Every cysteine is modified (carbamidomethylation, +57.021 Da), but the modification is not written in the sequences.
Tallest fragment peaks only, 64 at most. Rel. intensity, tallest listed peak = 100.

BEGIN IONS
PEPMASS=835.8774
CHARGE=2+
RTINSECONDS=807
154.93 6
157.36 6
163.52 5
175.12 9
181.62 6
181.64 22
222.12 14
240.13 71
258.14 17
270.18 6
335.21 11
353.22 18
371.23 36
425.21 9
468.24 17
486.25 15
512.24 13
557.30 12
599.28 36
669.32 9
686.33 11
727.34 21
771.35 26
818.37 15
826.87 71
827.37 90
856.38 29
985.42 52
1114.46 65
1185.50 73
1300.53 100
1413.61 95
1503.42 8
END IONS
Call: EKLDAEEEQSSSYR - near certain
Modified residues: none
Calculated mass: 1669.7431 Da
Share of listed intensity explained: 89%
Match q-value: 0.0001
Protein: Protein SYG1 (SYG1, P40528)
Protein positions: 34-47
Order taken from the database: S12-Y13
Ion assignments:
- y1+, 175.12
- y3+, 425.21
- y4+, 512.24
- y5+, 599.28
- y6+, 727.34
- y7+, 856.38
- y8+, 985.42
- y9+, 1114.46
- y10+, 1185.50
- y11+, 1300.53
- y12+, 1413.61
- y13++, 771.35
- b2+, 258.14
- b3+, 371.23
- b4+, 486.25
- b5+, 557.30
- b6+, 686.33
- b2-H2O+, 240.13
- b3-H2O+, 353.22
- b4-H2O+, 468.24
- parent-H2O++, 826.87
- parent-NH3++, 827.37

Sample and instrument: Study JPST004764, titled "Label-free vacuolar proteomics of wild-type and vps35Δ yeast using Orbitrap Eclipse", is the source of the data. Sample species: Saccharomyces cerevisiae. Recorded for this sample: strain: BY4741; material: isolated vacuoles; genotype: vps35 deletion; time: stationary phase. The peptides result from digestion with trypsin. How were the spectra acquired? On Orbitrap Eclipse, using HCD.